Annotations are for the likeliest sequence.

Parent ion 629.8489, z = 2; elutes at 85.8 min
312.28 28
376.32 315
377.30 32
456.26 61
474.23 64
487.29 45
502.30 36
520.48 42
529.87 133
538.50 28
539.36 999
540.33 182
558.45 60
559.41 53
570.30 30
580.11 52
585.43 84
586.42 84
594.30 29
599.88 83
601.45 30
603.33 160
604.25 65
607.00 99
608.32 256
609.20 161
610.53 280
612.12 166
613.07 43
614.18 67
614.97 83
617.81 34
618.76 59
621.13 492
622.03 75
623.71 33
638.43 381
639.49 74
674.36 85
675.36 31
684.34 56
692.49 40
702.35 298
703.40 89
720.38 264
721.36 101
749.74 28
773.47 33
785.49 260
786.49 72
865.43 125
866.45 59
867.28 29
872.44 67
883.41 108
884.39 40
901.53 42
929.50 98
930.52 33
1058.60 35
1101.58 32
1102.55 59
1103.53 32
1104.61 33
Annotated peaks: y1+ at 376.32, y2+ at 539.36, y3+ at 638.43, y4+ at 785.49, y5+ at 872.44, y6+ at 929.50, y7+ at 1058.60, y7++ at 529.87, b5+ at 474.23, b7+ at 720.38, b8+ at 883.41, b3-H2O+ at 312.28, b5-H2O+ at 456.26, b6-H2O+ at 603.33, b7-H2O+ at 702.35, b8-H2O+ at 865.43, precursor-H2O++ at 621.13, y1+ isotope at 377.30, y2+ isotope at 540.33, b6-H2O+ isotope at 604.25, y3+ isotope at 639.49, b7-H2O+ isotope at 703.40, b7+ isotope at 721.36, y4+ isotope at 786.49, b8-H2O+ isotope at 866.45, b8+ isotope at 884.39, y6+ isotope at 930.52
ID: VTEGSFVYK[TMT6plex] - high, 99%
PTMs: a TMT 6/10/11-plex tag on K9; Calculated monoisotopic mass: 1257.6808 Da; Precursor mass error: +1.9 ppm; Intensity explained: 65%; Backbone bonds with an ion: 7 of 8; Taxon: Homo sapiens; Measured neutral mass: 1257.683 Da

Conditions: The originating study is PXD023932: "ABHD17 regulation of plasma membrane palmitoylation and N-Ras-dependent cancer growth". organism=Homo sapiens. Proteolytic enzyme: trypsin. Peptide fragmentation: CID. The fragment scans are low resolution (about ±0.5 m/z).